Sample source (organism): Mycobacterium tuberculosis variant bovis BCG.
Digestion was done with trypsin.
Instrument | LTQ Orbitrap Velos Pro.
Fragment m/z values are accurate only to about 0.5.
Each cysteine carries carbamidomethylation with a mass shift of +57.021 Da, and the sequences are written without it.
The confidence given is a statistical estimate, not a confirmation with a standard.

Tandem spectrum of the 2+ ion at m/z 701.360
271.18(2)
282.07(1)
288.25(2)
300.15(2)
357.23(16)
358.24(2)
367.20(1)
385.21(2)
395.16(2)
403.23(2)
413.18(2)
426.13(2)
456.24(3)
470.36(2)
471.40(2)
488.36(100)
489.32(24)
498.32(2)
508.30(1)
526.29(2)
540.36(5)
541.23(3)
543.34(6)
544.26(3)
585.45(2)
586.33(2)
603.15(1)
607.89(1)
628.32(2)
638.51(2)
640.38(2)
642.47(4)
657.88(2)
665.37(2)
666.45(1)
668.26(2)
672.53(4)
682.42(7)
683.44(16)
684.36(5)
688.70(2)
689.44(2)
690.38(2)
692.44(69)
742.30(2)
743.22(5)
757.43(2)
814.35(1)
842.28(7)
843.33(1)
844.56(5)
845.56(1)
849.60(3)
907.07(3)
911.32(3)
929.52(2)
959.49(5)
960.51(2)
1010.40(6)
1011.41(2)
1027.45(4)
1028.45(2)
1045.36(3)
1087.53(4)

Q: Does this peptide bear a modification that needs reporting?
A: No, nothing to report.

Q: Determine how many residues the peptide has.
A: The peptide is 12 residues long.

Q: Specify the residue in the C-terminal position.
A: Residue: lysine (K).

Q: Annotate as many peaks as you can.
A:
m/z 357.23: y3
m/z 358.24: y3 13C
m/z 456.24: y4
m/z 526.29: y5-NH3
m/z 543.34: y5
m/z 642.47: y6
m/z 692.44: precursor-H2O++
m/z 742.30: b6-H2O
m/z 743.22: b6-NH3
m/z 757.43: y7
m/z 842.28: b7-NH3
m/z 843.33: b7-NH3 13C
m/z 844.56: y8
m/z 845.56: y8 13C
m/z 959.49: y9
m/z 960.51: y9 13C
m/z 1027.45: b9-H2O
m/z 1045.36: b9
m/z 1087.53: y10

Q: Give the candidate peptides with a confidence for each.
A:
- QWQDSDVSVPLK: 0.90